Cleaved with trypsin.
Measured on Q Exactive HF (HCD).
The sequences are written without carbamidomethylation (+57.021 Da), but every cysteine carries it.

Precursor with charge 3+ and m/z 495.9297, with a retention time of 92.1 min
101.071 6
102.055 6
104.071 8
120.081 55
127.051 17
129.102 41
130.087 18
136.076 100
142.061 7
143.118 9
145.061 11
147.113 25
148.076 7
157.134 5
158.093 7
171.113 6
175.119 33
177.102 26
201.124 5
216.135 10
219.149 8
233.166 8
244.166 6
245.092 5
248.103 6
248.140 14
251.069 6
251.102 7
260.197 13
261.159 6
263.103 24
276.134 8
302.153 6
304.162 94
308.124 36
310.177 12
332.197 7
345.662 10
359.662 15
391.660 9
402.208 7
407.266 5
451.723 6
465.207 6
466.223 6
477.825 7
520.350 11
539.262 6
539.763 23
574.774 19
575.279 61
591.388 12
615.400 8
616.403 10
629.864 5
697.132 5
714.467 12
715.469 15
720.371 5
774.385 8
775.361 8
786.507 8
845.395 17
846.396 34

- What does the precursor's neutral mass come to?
  First m/z − 1.00728, then × 3: 1484.767 Da.

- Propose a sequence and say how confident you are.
  * YGREEM[Oxidation]LALFLK (prob. 0.99)

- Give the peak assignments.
  136.076: imm Y, 120.081: imm F, 129.102: y1-H2O, 147.113: y1, 130.087: y1-NH3, 260.197: y2, 591.388: y5, 520.350: y4, 391.660: b6^2+, 332.197: internal-ALF, 102.055: imm E, 407.266: y3

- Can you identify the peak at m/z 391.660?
  The peak at m/z 391.660 comes from b6^2+, that is, the first 6 residues (YGREEM), charge 2+.

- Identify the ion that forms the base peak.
  The peak at m/z 136.076 is assigned to imm Y, which represents the immonium ion of tyrosine.

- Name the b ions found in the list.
  b6.

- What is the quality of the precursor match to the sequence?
  Calculated m/z 495.9305 implies an error of -1.7 ppm.